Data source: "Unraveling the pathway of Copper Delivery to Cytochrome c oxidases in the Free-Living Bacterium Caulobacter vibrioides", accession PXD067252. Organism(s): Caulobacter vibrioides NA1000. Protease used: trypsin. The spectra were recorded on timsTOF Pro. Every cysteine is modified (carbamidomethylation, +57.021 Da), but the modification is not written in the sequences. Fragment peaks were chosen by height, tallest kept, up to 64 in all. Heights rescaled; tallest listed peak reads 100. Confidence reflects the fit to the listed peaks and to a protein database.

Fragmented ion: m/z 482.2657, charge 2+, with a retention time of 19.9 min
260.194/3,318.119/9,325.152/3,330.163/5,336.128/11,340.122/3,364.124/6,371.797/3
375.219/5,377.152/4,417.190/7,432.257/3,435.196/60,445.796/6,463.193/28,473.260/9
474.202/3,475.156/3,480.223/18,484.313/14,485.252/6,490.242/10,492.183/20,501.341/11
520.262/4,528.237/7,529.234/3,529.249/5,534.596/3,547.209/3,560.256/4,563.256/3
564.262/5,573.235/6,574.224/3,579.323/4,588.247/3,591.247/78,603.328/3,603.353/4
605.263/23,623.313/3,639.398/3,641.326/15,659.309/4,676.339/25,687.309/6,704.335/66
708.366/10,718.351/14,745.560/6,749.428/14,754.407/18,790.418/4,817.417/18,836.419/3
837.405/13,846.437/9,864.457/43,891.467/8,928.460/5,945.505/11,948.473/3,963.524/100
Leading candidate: VDE[Dehydrated]HQLIK, 0.85
Modifications: dehydration on E3
Error: -1.7 ppm
Share of listed intensity explained: 66%
Bonds covered: 6 of 7
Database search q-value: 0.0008
Source protein: Large ribosomal subunit protein bL25 (rplY, B8GZU9)
Protein positions: 96-103
Order taken from the database: E3-H4
Annotated peaks:
ion	m/z
y2	260.19
internal-DE[Dehydrated]H	364.12
y6^2	375.22
a4	435.20
b4	463.19
precursor-18^2	473.26
y4-17	484.31
internal-E[Dehydrated]HQL	490.24
internal-DE[Dehydrated]HQ	492.18
y4	501.34
a5	563.26
b5-18	573.24
b5-17	574.22
b5	591.25
a6	676.34
b6-17	687.31
b6	704.34
y6	749.43
b7	817.42
y7-18	846.44
y7	864.46
precursor	963.52